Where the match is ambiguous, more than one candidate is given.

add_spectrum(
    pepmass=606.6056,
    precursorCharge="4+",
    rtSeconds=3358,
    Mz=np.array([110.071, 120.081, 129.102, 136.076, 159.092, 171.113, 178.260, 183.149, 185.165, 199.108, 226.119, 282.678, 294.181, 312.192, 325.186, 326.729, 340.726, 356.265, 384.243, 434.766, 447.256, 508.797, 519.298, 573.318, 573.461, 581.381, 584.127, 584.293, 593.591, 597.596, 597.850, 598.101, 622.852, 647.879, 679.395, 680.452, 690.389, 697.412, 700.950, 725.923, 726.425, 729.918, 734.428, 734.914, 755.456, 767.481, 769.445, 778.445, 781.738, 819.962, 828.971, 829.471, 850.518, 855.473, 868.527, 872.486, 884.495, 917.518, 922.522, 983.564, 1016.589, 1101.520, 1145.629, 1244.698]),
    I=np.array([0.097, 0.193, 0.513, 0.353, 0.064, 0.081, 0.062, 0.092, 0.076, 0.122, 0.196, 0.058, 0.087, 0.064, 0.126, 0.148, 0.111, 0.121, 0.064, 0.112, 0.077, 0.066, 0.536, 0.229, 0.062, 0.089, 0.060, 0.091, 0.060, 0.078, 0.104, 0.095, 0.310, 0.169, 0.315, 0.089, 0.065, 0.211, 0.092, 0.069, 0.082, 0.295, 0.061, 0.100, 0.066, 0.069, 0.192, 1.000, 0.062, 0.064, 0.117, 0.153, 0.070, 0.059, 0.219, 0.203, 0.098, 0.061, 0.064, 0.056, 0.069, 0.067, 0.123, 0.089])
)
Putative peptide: KKVPQVSTPTLVEVSRNLGKVGS (very high)
PTMs: none | Chemical formula: C106H187N31O33 | Theoretical neutral mass: 2422.3908 Da | Mass error: +1.0 ppm | Intensity explained: 67% | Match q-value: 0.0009 | Order taken from the database: P4-Q5, S15-L18, G19-S23
Fragment annotation:
| m/z | ion |
|---|---|
| 447.256 | y5 |
| 917.518 | y9 |
| 1016.589 | y10 |
| 508.797 | y10++ |
| 1145.629 | y11 |
| 573.318 | y11++ |
| 1244.698 | y12 |
| 622.852 | y12++ |
| 679.395 | y13++ |
| 729.918 | y14++ |
| 778.445 | y15++ |
| 519.298 | y15+++ |
| 828.971 | y16++ |
| 872.486 | y17++ |
| 129.102 | b2++ |
| 356.265 | b3 |
| 581.381 | b5 |
| 680.452 | b6 |
| 340.726 | b6++ |
| 767.481 | b7 |
| 384.243 | b7++ |
| 868.527 | b8 |
| 434.766 | b8++ |
| 769.445 | y15-H2O++ |
| 819.962 | y16-H2O++ |
| 282.678 | b5-NH3++ |
| 850.518 | b8-H2O |
| 171.113 | int LG |
| 199.108 | int TP |
| 226.119 | int PQ |
| 294.181 | int PTL-H2O |
| 312.192 | int PTL |
| 325.186 | int VPQ |
| 829.471 | y16++ iso1 |

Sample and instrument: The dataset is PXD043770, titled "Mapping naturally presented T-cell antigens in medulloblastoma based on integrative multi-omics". Species of origin: Homo sapiens. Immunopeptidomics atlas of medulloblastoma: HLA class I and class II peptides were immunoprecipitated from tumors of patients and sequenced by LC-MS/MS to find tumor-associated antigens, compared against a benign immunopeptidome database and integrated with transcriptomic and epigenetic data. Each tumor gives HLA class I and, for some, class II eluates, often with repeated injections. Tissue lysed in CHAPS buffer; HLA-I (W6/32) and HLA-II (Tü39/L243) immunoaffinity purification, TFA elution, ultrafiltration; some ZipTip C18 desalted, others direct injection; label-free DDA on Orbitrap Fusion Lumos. Recorded for this sample: material: brain tumor tissue; clinical group: medulloblastoma; extract: HLA class II immunoprecipitation (Tü39 and L243). No enzymatic digestion preceded the measurement of these peptides. Mass spectrometer Orbitrap Fusion Lumos, fragmentation HCD.